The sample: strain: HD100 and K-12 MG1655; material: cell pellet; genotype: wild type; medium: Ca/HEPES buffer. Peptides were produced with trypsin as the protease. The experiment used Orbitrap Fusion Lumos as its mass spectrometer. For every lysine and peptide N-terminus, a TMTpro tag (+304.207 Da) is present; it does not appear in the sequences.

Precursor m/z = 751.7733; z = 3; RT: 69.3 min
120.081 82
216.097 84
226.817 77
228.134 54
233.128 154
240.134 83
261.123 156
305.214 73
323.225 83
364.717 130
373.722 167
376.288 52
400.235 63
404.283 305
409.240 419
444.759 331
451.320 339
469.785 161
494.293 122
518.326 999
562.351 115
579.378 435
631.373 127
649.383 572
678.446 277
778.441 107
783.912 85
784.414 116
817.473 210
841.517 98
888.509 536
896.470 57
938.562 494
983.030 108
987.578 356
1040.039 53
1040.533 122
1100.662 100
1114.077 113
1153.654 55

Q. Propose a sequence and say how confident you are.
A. VSGTPAAVINTPYVQK (confidence 0.99)

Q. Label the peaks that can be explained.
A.
- 216.10: int. NT
- 228.13: int. IN
- 233.13: int. PY-CO
- 240.13: int. PAA
- 261.12: int. PY
- 305.21: intact tag
- 376.29: a1
- 404.28: b1
- 451.32: y1
- 469.79: y5++
- 562.35: y2-NH3
- 579.38: y2
- 631.37: b4-H2O
- 649.38: b4
- 678.45: y3
- 817.47: b6
- 841.52: y4
- 888.51: b7
- 938.56: y5
- 987.58: b8
- 1100.66: b9
- 1153.65: y7

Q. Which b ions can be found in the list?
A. b1, b4, b6, b7, b8 and b9.